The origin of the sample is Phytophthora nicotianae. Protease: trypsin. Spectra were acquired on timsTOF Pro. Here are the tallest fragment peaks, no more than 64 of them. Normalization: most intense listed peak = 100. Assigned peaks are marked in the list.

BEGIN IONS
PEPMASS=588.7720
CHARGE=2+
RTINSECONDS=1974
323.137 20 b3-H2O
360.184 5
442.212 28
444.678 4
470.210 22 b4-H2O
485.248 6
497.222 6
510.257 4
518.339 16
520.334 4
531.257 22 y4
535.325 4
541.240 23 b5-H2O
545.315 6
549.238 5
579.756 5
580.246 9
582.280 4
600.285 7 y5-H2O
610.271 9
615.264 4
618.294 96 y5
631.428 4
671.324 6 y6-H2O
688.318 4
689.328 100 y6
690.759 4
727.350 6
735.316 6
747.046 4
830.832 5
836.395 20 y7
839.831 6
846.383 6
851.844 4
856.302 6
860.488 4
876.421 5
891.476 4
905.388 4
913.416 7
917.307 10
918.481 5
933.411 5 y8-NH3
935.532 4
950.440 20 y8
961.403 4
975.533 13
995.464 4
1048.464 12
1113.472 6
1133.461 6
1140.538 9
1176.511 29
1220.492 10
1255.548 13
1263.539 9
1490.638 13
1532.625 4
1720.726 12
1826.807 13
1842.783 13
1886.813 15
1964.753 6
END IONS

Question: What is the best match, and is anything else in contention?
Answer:
1) EPNFASFLHD - secure

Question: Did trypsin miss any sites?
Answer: No missed sites.

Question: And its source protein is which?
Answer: ATP synthase F1, delta subunit (AM587_10004039, W2HKT2), residues 87 to 96.